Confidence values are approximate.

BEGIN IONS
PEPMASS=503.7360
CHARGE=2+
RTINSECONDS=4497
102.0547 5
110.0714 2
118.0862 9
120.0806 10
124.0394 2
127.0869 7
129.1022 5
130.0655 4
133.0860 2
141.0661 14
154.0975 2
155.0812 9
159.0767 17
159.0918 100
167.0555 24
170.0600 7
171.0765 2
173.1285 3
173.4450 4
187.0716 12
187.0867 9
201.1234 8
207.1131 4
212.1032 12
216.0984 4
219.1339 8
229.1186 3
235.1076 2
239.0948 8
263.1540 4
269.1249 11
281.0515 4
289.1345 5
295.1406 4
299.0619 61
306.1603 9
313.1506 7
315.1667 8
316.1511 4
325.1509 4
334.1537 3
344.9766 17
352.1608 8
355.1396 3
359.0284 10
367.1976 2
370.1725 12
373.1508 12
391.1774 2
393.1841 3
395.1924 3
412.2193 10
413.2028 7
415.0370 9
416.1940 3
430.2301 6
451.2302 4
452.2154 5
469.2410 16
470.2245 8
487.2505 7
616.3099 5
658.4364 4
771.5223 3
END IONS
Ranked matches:
#1 GEWFGPNTV - 0.99
Modified residues: none | Calculated monoisotopic mass: 1005.4556 Da | Precursor mass error: +1.8 ppm | Explained intensity: 58% | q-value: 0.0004 | Protein: Cysteine protease ATG4A (ATG4A, Q8WYN0) | Protein positions: 143-151 | Taxon: Homo sapiens | Residues whose order the peaks leave open: G1-E2, P6-N7
Fragment assignments:
- 102.0547: immonium E
- 118.0862: y1
- 120.0806: immonium F
- 127.0869: internal-GP-CO
- 155.0812: internal-GP
- 159.0767: a2
- 159.0918: immonium W
- 187.0716: b2
- 201.1234: y2-H2O
- 212.1032: internal-PN
- 216.0984: internal-NT
- 219.1339: y2
- 269.1249: internal-GPN
- 295.1406: internal-PNT-H2O
- 306.1603: internal-WF-CO
- 313.1506: internal-PNT
- 315.1667: y3-H2O
- 316.1511: y3-NH3
- 334.1537: internal-WF
- 355.1396: b3-H2O
- 370.1725: internal-GPNT
- 373.1508: b3
- 391.1774: internal-WFG
- 412.2193: y4-H2O
- 413.2028: y4-NH3
- 416.1940: internal-FGPN
- 430.2301: y4
- 469.2410: y5-H2O
- 470.2245: y5-NH3
- 487.2505: y5
- 616.3099: y6-H2O

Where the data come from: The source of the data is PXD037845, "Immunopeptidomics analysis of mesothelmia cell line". Sample species: Homo sapiens. These peptides were analyzed without prior protease digestion. These spectra were measured on Orbitrap Fusion.